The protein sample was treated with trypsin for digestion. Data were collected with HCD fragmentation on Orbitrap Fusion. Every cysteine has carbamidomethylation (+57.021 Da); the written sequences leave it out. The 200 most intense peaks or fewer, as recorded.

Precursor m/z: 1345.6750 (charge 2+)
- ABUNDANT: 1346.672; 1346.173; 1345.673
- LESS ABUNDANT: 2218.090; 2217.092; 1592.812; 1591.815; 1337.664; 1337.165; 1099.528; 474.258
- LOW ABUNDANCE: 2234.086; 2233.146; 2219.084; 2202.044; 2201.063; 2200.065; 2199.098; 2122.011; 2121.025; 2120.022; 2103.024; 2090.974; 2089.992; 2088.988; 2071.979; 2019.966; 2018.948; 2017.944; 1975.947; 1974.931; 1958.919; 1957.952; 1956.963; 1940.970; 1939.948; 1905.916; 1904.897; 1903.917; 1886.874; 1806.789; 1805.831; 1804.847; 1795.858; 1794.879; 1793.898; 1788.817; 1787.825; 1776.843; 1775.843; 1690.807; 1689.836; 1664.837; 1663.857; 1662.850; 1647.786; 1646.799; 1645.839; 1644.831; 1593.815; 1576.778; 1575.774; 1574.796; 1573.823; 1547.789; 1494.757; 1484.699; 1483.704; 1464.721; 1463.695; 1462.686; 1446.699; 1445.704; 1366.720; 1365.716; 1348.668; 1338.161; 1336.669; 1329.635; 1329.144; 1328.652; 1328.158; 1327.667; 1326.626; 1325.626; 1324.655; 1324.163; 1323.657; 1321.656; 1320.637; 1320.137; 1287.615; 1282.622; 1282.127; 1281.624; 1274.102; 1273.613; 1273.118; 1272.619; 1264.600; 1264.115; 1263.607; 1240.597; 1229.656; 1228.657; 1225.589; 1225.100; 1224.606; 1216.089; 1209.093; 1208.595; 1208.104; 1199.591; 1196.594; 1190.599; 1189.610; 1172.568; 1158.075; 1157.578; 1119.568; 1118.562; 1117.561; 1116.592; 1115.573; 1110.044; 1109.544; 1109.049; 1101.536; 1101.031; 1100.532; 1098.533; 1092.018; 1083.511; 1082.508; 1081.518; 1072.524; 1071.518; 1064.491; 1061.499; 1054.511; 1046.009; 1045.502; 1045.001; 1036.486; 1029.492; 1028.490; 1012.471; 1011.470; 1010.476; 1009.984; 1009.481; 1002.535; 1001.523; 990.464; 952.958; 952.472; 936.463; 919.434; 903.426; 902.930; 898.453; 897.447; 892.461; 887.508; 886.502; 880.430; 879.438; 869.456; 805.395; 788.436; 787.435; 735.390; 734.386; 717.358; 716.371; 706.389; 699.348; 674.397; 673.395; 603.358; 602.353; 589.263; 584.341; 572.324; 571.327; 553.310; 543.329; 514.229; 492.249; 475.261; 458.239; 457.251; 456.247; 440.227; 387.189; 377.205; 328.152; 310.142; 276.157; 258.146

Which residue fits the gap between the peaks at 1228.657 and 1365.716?
gap=137.059; residue=histidine (H); residue mass=137.059

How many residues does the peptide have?
Number of residues: 24.

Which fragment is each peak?
258.146 y2-H2O+ | 276.157 y2+ | 310.142 internal PTE-H2O | 328.152 internal PTE | 377.205 y3+ | 440.227 b5-H2O+ | 456.247 y4-H2O+ | 457.251 y4-H2O+ isotope | 458.239 b5+ | 474.258 y4+ | 475.261 y4+ isotope | 543.329 a6+ | 553.310 b6-H2O+ | 571.327 b6+ | 584.341 y5-H2O+ | 602.353 y5+ | 603.358 y5+ isotope | 673.395 y6+ | 674.397 y6+ isotope | 706.389 a7+ | 716.371 b7-H2O+ | 717.358 b7-NH3+ | 734.386 b7+ | 735.390 b7+ isotope | 787.435 y7+ | 788.436 y7+ isotope | 869.456 a8+ | 879.438 b8-H2O+ | 880.430 b8-NH3+ | 886.502 y8+ | 887.508 y8+ isotope | 897.447 b8+ | 898.453 b8+ isotope | 902.930 b16++ | 903.426 b16++ isotope | 952.472 b17++ | 1001.523 y9+ | 1002.535 y9+ isotope | 1009.481 b18++ | 1009.984 b18++ isotope | 1028.490 b9+ | 1029.492 b9+ isotope | 1036.486 b19-NH3++ | 1045.001 b19++ | 1045.502 b19++ isotope | 1046.009 b19++ 2nd isotope | 1081.518 b10-H2O+ | 1082.508 b10-NH3+ | 1083.511 b10-NH3+ isotope | 1098.533 y10-NH3+ | 1099.528 b10+ | 1100.532 b10+ isotope | 1101.536 b10+ 2nd isotope | 1109.049 b20++ | 1109.544 b20++ isotope | 1110.044 b20++ 2nd isotope | 1115.573 y10+ | 1157.578 b21++ | 1158.075 b21++ isotope | 1196.594 b11+ | 1199.591 b22-NH3++ | 1208.104 b22++ | 1216.089 y22-NH3++ | 1224.606 y22++ | 1225.100 y22++ isotope | 1228.657 y11+ | 1229.656 y11+ isotope | 1263.607 b23-H2O++ | 1264.115 b23-NH3++ | 1272.619 b23++ | 1273.118 b23++ isotope | 1273.613 b23++ 2nd isotope | 1281.624 y23++ | 1282.127 y23++ isotope | 1282.622 y23++ 2nd isotope | 1325.626 b12+ | 1326.626 b12+ isotope | 1336.669 precursor-H2O++ | 1337.165 precursor-NH3++ | 1337.664 precursor-NH3++ isotope | 1338.161 precursor-NH3++ 2nd isotope | 1345.673 precursor++ | 1346.173 precursor++ isotope | 1346.672 precursor++ 2nd isotope | 1365.716 y12+ | 1366.720 y12+ isotope | 1462.686 b13+ | 1463.695 b13+ isotope | 1494.757 y13+ | 1573.823 y14-H2O+ | 1574.796 y14-NH3+ | 1575.774 b14+ | 1576.778 b14+ isotope | 1591.815 y14+ | 1592.812 y14+ isotope | 1593.815 y14+ 2nd isotope | 1644.831 y15-H2O+ | 1645.839 y15-NH3+ | 1662.850 y15+ | 1663.857 y15+ isotope | 1689.836 b15+ | 1776.843 a16+ | 1787.825 b16-NH3+ | 1788.817 b16-NH3+ isotope | 1793.898 y16+ | 1804.847 b16+ | 1886.874 b17-NH3+ | 1903.917 b17+ | 1939.948 y17-NH3+ | 1956.963 y17+ | 1957.952 y17+ isotope | 2017.944 b18+ | 2018.948 b18+ isotope | 2019.966 b18+ 2nd isotope | 2071.979 b19-NH3+ | 2088.988 b19+ | 2089.992 b19+ isotope | 2103.024 y18-NH3+ | 2120.022 y18+ | 2121.025 y18+ isotope | 2122.011 y18+ 2nd isotope | 2199.098 b20-H2O+ | 2200.065 b20-NH3+ | 2201.063 b20-NH3+ isotope | 2217.092 b20+ | 2218.090 b20+ isotope | 2219.084 b20+ 2nd isotope

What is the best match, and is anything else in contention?
KNGGTLYYMAPEHLNDVNAKPTEK
How sure: high
Could also be: none

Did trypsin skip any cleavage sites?
1 in total, after K1.

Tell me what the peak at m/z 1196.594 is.
The peak at m/z 1196.594 belongs to b11+, i.e. the first 11 residues (KNGGTLYYMAP), charge 1+.

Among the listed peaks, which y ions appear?
y2, y3, y4, y5, y6, y7, y8, y9, y10, y11, y12, y13, y14, y15, y16, y17, y18, y22 and y23.